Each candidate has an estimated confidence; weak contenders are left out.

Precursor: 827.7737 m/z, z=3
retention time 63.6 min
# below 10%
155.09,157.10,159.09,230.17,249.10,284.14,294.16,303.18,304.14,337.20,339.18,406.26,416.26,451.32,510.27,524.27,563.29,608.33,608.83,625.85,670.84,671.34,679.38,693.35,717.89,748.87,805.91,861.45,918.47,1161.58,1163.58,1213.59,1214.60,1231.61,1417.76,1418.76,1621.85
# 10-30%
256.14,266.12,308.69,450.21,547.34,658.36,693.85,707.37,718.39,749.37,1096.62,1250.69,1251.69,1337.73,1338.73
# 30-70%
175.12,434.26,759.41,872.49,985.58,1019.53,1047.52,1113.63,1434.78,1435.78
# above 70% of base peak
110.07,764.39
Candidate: (tmtpro)-ELC(cam)GPWPSHQLLTNQLQR
ID confidence: high
Modifications: a TMTpro tag on the N-terminus and carbamidomethylation on C3; Formula: C103[13C]7H174N30[15N]2O31S; Mass error: +3.0 ppm; Protein: THO complex subunit 5 (THOC5, Q13769); Organism: Homo sapiens
Fragment matches: 110.07 (imm H) | 159.09 (imm W) | 175.12 (y1+) | 256.14 (int PW-CO) | 266.12 (int HQ) | 284.14 (int PW) | 303.18 (y2+) | 406.26 (a1+) | 416.26 (y3+) | 434.26 (b1+) | 450.21 (int PSHQ) | 547.34 (b2+) | 563.29 (int PSHQL) | 625.85 (y10++) | 658.36 (y5+) | 679.38 (a3+) | 707.37 (b3+) | 717.89 (y12++) | 718.39 (y12++ M+1) | 748.87 (b10++) | 759.41 (y6+) | 764.39 (b4+) | 861.45 (b5+) | 872.49 (y7+) | 985.58 (y8+) | 1019.53 (a6+) | 1047.52 (b6+) | 1096.62 (y9-NH3+) | 1113.63 (y9+) | 1213.59 (b8-H2O+) | 1214.60 (b8-H2O+ M+1) | 1231.61 (b8+) | 1250.69 (y10+) | 1251.69 (y10+ M+1) | 1337.73 (y11+) | 1338.73 (y11+ M+1) | 1417.76 (y12-NH3+) | 1418.76 (y12-NH3+ M+1) | 1434.78 (y12+) | 1435.78 (y12+ M+1)

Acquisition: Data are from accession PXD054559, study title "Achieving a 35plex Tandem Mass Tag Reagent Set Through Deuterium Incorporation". Source organism: Homo sapiens. Sample details: material: cells. Proteins were proteolysed with trypsin. Acquired with HCD fragmentation.